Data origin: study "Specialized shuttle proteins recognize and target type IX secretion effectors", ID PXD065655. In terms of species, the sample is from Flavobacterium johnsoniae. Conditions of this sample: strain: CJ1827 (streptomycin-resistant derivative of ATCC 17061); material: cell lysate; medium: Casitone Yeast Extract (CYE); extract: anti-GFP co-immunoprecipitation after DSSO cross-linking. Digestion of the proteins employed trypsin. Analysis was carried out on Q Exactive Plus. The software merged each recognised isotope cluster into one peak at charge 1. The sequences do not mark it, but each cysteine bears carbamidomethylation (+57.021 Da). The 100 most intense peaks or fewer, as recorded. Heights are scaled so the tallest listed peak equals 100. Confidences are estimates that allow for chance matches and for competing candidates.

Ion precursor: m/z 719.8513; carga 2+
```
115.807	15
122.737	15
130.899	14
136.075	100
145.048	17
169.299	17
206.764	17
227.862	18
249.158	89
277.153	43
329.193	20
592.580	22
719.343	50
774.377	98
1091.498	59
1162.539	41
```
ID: YLASETPNAYGPR
ID confidence: fairly confident, 90%
Modified residues: none; Chemical formula: C64H95N17O21; Monoisotopic mass: 1437.6888 Da; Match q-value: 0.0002; Neutral mass: 1437.688 Da; Stretches of unproven order: Y1-L2, S4-T6, P7-Y10, G11-R13
Peak labels: 329.193: y3 +GPR; 774.377: y7; 1091.498: y10 +SET; 1162.539: y11 +A; 277.153: b2 +YL; 249.158: a2; 136.075: imm. Y